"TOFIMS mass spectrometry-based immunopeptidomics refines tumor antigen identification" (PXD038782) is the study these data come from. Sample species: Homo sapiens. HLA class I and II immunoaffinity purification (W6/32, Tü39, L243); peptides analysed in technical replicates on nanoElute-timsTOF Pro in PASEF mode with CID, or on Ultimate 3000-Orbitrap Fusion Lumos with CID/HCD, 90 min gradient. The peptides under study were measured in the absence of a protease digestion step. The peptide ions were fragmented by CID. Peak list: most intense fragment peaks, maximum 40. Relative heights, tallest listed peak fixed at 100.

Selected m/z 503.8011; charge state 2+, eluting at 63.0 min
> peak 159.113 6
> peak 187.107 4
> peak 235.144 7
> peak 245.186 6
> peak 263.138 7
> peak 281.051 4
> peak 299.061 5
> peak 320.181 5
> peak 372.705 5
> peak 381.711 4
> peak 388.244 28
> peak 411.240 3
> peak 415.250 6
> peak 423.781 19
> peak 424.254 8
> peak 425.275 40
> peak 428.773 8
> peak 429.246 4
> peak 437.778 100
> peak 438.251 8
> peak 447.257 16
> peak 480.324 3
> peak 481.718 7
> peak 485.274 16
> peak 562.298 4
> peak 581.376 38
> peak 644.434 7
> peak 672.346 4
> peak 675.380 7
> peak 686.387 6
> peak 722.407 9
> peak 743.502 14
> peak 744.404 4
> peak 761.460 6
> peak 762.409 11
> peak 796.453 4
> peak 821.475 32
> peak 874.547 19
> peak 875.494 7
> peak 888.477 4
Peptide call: LPVDHISLI (fair) or LPDHVSIIL (speculative) or LHPVIDSLI (speculative)
Different peptides fit this precursor.
Precursor neutral mass: 1005.588 Da
Fragment matches, assuming the first: {"245.186": "y(2)", "796.453": "y(7)", "447.257": "y(8)^2+", "562.298": "b(5)", "675.380": "b(6)", "762.409": "b(7)", "381.711": "b(7)^2+", "875.494": "b(8)", "438.251": "b(8)^2+", "744.404": "b(7)-H2O", "372.705": "b(7)-H2O^2+", "429.246": "b(8)-H2O^2+"}